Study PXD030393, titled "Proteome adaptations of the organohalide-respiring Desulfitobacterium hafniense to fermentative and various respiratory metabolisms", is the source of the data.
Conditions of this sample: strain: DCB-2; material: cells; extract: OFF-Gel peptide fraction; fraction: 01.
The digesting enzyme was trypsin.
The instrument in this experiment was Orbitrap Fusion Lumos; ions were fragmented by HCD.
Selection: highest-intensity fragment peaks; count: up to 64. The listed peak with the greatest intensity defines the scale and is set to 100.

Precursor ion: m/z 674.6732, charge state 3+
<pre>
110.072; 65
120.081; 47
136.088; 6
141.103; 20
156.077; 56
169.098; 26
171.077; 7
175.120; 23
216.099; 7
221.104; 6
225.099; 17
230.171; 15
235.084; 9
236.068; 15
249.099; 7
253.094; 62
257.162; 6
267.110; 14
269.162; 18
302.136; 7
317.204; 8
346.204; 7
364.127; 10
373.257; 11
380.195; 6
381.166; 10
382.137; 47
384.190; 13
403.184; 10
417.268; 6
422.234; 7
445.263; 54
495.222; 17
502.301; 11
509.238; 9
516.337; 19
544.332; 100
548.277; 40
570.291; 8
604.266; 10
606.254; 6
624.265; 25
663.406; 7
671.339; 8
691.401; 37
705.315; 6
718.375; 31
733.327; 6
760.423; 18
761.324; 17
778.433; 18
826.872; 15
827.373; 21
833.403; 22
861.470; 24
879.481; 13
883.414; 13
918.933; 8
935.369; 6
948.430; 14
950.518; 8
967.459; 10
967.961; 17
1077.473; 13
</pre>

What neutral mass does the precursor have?
M = (m/z − 1.00728) × 3 = 2020.998 Da.

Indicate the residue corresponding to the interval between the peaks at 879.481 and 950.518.
The distance between the peaks is 71.037, which fits the residue mass of alanine (A), 71.037.

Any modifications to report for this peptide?
Yes, it has a TMT 6/10/11-plex tag on the N-terminus.

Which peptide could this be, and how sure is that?
[TMT6plex]-SQVFSTAADSQTSVDIH
Certainty: 0.99

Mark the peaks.
m/z 110.072: imm H
m/z 120.081: imm F
m/z 156.077: y1
m/z 216.099: internal-SQ
m/z 230.171: whole tag
m/z 269.162: y2
m/z 302.136: internal-SVD
m/z 317.204: b1
m/z 384.190: y3
m/z 403.184: internal-TSVD
m/z 417.268: a2
m/z 445.263: b2
m/z 516.337: a3
m/z 544.332: b3
m/z 570.291: y5
m/z 663.406: a4
m/z 671.339: y6
m/z 691.401: b4
m/z 760.423: b5-H2O
m/z 778.433: b5
m/z 861.470: b6-H2O
m/z 879.481: b6
m/z 950.518: b7

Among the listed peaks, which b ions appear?
b1, b2, b3, b4, b5, b6 and b7.

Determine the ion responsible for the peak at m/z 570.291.
m/z 570.291 is labelled y5, which refers to the last 5 residues (SVDIH), charge 1+.